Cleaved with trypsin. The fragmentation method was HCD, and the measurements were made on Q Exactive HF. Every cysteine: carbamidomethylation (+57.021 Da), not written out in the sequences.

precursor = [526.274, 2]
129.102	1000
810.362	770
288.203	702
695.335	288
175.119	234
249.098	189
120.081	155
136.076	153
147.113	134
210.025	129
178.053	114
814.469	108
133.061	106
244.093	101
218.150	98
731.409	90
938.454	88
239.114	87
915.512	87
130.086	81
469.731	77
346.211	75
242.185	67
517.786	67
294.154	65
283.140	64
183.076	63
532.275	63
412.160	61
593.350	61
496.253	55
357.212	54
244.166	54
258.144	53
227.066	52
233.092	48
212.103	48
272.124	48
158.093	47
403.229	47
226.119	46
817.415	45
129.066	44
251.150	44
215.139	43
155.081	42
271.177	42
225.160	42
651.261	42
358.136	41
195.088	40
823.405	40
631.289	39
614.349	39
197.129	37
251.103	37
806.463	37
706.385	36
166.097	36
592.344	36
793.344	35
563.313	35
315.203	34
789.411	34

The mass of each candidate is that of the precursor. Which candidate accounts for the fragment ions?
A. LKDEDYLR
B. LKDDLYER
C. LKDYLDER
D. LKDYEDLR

Final answer: D, LKDYEDLR. In terms of matched b and y ions, the counts are 8 for A, 7 for B, 8 for C and 10 for D.

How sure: 99%
What each peak is: 136.076 is imm. Y, 158.093 is y(1)-NH3, 175.119 is y(1), 225.160 is b(2)-NH3, 242.185 is b(2), 271.177 is y(2)-NH3, 288.203 is y(2), 357.212 is b(3), 403.229 is y(3), 469.731 is y(7)++, 532.275 is y(4), 695.335 is y(5), 793.344 is y(6)-NH3, 810.362 is y(6), 938.454 is y(7)
Likely also present: HTSLGPLEAK [z=2] - 147.113 is y(1), 218.150 is y(2), 239.114 is b(2), 496.253 is b(5), 614.349 is y(6), 706.385 is b(7), 814.469 is y(8), 915.512 is y(9)